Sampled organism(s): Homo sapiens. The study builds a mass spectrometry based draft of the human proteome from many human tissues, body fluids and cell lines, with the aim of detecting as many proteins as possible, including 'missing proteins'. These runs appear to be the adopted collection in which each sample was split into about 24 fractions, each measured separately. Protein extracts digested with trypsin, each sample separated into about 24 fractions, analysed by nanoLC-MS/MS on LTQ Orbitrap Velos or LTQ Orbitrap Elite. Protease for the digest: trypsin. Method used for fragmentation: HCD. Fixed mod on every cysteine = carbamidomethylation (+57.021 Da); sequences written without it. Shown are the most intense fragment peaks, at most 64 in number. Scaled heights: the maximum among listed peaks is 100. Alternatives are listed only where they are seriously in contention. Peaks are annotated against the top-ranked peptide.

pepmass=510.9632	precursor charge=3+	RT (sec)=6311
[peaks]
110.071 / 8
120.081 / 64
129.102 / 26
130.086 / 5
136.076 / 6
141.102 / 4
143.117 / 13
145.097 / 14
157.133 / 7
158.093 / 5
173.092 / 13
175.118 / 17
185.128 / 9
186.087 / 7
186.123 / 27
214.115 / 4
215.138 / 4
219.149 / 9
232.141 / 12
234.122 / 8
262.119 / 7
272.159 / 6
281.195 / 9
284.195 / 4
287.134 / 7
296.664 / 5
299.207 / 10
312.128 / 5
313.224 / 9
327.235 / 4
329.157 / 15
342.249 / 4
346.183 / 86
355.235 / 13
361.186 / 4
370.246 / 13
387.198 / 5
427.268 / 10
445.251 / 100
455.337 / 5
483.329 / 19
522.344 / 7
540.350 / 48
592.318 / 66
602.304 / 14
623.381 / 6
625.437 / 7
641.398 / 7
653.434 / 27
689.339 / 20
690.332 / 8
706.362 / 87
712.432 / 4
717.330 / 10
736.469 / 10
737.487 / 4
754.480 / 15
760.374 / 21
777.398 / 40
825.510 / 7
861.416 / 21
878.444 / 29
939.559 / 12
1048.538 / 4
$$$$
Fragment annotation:
- F immonium, 120.081
- b3-H2O(2+), 141.102
- int(TA-CO), 145.097
- int(LA-CO), 157.133
- y1-NH3, 158.093
- int(TA), 173.092
- y1, 175.118
- int(LA), 185.128
- int(AN), 186.087
- b2, 186.123
- int(IT), 215.138
- y2, 232.141
- int(NF-CO), 234.122
- int(NF), 262.119
- int(GIT), 272.159
- b3-H2O, 281.195
- int(IGI), 284.195
- int(TAN), 287.134
- y5(2+), 296.664
- b3, 299.207
- int(KLA), 313.224
- y3-NH3, 329.157
- a4, 342.249
- y3, 346.183
- int(LAIG), 355.235
- int(NFV), 361.186
- b4, 370.246
- y4, 445.251
- b5, 483.329
- b6-H2O, 522.344
- b6, 540.350
- y5, 592.318
- a7, 625.437
- b7, 653.434
- y6-NH3, 689.339
- y6, 706.362
- b8-H2O, 736.469
- b8, 754.480
- y7-NH3, 760.374
- y7, 777.398
- b9, 825.510
- y8-NH3, 861.416
- y8, 878.444
- b10, 939.559
Call: GKLAIGITANFVNGR - very strong
Modifications: none; Molecular formula: C68H115N21O19; Protein: [F-actin]-monooxygenase MICAL1 (MICAL1, Q8TDZ2); Residues: 234-248; Protein's organism: Homo sapiens